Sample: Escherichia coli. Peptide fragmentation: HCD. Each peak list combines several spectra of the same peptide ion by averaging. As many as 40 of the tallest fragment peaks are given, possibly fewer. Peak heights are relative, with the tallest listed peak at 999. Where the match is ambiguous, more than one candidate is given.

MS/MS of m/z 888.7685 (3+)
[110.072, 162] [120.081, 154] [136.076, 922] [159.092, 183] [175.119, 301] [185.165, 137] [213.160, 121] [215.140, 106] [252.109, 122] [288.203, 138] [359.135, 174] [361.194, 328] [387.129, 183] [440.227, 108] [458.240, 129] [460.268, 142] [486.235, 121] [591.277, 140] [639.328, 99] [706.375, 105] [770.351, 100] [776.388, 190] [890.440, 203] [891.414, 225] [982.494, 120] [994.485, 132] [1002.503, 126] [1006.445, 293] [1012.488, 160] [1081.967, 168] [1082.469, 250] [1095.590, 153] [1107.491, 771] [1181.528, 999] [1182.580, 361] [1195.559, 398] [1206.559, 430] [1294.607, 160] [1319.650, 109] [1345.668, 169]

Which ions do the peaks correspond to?
y1: 175.12
y2: 361.19
y3: 460.27
y6: 776.39
y7: 891.41
y8: 1006.45
y9: 1107.49
y10: 1206.56
y11: 1319.65
b6: 639.33
b10: 1012.49
b13: 1345.67
b10-18: 994.49
int(LV-28): 185.17
int(LV): 213.16
immonium H: 110.07
immonium Y: 136.08
immonium W: 159.09

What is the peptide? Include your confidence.
IMSHGLATNSIGYLVTDDNAMVWR (99%)

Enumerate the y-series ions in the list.
y1, y2, y3, y6, y7, y8, y9, y10 and y11.

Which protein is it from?
Iron-sulfur cluster carrier protein (mrp, P0AF08), residues 173 to 196.

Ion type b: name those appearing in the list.
b6, b10 and b13.